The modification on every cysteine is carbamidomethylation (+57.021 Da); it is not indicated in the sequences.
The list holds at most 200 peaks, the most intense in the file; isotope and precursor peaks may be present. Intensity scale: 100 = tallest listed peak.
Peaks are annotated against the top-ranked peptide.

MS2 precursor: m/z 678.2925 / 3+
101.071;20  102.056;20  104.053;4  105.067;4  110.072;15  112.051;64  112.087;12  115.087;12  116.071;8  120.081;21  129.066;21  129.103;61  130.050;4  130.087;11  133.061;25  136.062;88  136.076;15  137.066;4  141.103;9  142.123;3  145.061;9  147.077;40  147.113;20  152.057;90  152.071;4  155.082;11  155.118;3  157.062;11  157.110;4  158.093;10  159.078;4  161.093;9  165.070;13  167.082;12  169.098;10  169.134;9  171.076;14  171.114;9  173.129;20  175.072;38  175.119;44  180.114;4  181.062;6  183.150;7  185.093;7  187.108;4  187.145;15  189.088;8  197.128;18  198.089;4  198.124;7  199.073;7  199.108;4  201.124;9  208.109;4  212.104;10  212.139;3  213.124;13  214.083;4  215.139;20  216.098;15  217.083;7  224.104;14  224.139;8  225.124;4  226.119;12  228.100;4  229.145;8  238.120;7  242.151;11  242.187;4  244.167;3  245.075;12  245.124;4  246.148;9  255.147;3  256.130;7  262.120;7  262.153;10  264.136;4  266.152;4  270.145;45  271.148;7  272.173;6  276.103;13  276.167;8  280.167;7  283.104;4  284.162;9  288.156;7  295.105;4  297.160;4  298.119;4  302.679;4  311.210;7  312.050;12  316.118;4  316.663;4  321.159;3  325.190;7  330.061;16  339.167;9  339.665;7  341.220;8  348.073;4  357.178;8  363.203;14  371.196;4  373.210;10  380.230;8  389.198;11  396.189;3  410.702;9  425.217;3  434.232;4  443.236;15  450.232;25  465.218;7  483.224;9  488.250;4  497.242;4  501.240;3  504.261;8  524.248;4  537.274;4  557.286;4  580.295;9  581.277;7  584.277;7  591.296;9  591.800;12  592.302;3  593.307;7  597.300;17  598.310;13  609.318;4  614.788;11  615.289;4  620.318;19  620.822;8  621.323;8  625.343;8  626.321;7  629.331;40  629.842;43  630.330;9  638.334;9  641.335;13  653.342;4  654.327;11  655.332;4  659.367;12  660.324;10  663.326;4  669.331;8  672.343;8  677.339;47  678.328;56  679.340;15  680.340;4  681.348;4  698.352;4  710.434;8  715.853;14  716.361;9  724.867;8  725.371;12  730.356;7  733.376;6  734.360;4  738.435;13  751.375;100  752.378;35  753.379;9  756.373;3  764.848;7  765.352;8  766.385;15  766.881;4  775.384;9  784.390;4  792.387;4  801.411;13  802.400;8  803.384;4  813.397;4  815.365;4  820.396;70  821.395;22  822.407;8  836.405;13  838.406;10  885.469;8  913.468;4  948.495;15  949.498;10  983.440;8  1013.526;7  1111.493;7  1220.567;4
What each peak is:
  175.119 y1+ +R
  262.153 y2+ +S
  363.203 y3+ +T
  450.232 y4+ +S
  597.300 y5+ +F
  654.327 y6+ +G
  751.375 y7+ +P
  175.072 b2+ +SS
  288.156 b3+ +L
  389.198 b4+ +T
  157.110 y1-H2O+
  158.093 y1-NH3+
  245.124 y2-NH3+
  733.376 y7-H2O+
  734.360 y7-NH3+
  820.396 y8-H3PO4+
  410.702 y8-H3PO4++
  948.495 y9-H3PO4+
  614.788 y11-H3PO4++
  157.062 b2-H2O+
  270.145 b3-H2O+
  371.196 b4-H2O+
  147.077 a2+
  112.087 immonium R-NH3
  120.081 immonium F
  271.148 b3-H2O+ 13C
  598.310 y5+ 13C
  615.289 y11-H3PO4++ 13C
  655.332 y6+ 13C
  752.378 y7+ 13C
  753.379 y7+ 13C2
  821.395 y8-H3PO4+ 13C
  822.407 y8-H3PO4+ 13C2
  949.498 y9-H3PO4+ 13C
Proposed sequence: SSLTSGSSS[+79.9663]IKS[+79.9663]PGFSTSR
Confidence: uncertain, 55%
Runners-up: SSLTS[+79.9663]GSSSIKS[+79.9663]PGFSTSR [outside chance, 20%]; SSLTSGS[+79.9663]SSIKS[+79.9663]PGFSTSR [outside chance, 10%]; SSLTSGSS[+79.9663]SIKS[+79.9663]PGFSTSR [outside chance, 10%]
Precursor neutral mass: 2031.856 Da

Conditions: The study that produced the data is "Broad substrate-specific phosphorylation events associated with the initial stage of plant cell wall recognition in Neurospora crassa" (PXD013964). Taxon: Neurospora crassa. These spectra were measured on Q Exactive.